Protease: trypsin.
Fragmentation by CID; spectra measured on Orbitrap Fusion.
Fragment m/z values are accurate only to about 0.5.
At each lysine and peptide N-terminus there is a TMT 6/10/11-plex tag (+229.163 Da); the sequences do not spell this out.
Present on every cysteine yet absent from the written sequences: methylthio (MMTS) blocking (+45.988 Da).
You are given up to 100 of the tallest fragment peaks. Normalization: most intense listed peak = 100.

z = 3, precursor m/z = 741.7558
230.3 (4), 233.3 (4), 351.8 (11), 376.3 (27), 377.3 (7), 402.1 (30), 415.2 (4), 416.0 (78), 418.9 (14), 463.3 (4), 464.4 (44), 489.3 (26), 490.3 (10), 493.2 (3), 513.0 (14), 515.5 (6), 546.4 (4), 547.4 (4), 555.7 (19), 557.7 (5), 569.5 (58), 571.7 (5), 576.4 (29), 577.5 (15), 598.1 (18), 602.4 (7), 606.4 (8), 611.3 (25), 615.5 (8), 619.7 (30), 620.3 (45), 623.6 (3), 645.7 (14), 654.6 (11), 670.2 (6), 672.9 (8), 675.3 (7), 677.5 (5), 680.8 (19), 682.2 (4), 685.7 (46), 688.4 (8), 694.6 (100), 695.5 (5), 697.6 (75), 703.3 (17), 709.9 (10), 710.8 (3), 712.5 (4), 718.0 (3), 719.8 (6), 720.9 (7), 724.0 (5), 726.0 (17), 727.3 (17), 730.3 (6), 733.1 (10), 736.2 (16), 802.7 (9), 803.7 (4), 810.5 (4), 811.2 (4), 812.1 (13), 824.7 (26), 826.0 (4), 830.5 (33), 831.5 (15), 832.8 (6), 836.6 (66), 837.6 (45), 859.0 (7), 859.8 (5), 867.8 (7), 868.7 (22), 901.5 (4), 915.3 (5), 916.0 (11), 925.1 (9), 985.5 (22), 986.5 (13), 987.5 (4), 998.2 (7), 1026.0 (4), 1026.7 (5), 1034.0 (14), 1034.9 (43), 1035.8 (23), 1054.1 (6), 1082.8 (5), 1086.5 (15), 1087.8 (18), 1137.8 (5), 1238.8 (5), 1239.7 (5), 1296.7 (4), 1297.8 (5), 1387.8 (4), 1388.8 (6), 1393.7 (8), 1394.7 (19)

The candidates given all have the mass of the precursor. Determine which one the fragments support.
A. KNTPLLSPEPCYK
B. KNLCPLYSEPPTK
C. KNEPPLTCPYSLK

C fits best. Matched b and y fragment ions: 6 for A, 2 for B and 23 for C.

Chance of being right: 99%
Explained peaks:
mz,ion
376.3,y1
377.3,y1 13C
416.0,b3++
418.9,y5++
464.4,b4++
489.3,y2
490.3,y2 13C
493.2,y6++
513.0,b5++
569.5,b6++
576.4,y3
620.3,b7++
688.4,y10-H2O++
694.6,b8++
697.6,y10++
824.7,b10++
830.5,b3
831.5,b3 13C
836.6,y5
837.6,y5 13C
859.0,b11-H2O++
985.5,y6
986.5,y6 13C
1086.5,y7
1137.8,b6
1238.8,b7
1239.7,b7 13C
1296.7,y9
1387.8,b8
1393.7,y10